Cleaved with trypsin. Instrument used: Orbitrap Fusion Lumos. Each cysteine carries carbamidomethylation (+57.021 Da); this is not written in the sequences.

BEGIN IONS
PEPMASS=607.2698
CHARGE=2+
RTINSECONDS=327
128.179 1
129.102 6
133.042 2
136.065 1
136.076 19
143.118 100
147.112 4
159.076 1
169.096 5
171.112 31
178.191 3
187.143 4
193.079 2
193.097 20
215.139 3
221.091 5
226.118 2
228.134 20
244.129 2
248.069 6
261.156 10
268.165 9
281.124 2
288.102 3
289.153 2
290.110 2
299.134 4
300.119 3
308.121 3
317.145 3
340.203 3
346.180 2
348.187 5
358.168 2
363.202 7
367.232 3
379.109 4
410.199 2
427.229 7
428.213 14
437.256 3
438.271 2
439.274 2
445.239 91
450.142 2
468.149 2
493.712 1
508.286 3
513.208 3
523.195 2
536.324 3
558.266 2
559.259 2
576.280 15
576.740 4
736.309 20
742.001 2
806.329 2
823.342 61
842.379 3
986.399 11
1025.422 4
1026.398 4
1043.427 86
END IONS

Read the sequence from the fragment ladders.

Precursor (2+) at m/z 607.2698: neutral mass 1212.525 Da.

Start at 19.018 (water plus a proton) and follow the y series from the C-terminus:
y1 147.112: +128.094 = K
y2 261.156: +114.044 = N
y3 348.187: +87.031 = S
y4 445.239: +97.052 = P
y5 576.280: +131.041 = M
y6 736.309: +160.029 = C(+57.02)
y7 823.342: +87.033 = S
y8 986.399: +163.057 = Y
y9 1043.427: +57.028 = G
Difference between MH+ and the last y ion: 170.11 = tentatively A + V, or G + L/I, order unknown

b series | from N-terminus | start H+ (1.007):
b2 171.112: +170.105 = tentatively A + V, or G + L/I, order unknown
b3 228.134: +57.022 = G

Reading, N- to C-terminus: <gap 170.105>GYSCMPSNK (unresolved stretches are given as masses).

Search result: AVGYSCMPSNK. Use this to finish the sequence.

170.105 Da is AV, whose residues add up to 170.106.
The peptide's calculated mass is 1212.527 Da.

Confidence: confident
Fragment annotation: y1-H2O (129.102); immonium C(cam) (133.042); immonium Y (136.076); a2 (143.118); y1 (147.112); b2 (171.112); internal-GY-CO (193.097); internal-GY (221.091); b3 (228.134); y2-NH3 (244.129); internal-SC (248.069); y2 (261.156); internal-PSN-H2O (281.124); internal-GYS-H2O (290.110); internal-PSN (299.134); internal-GYS (308.121); y3 (348.187); internal-SCM (379.109); y4-H2O (427.229); y4-NH3 (428.213); y4 (445.239); y9-H2O²⁺ (513.208); y5-H2O (558.266); y5-NH3 (559.259); y5 (576.280); y6 (736.309); y7 (823.342); y8 (986.399); y9-H2O (1025.422); y9-NH3 (1026.398); y9 (1043.427)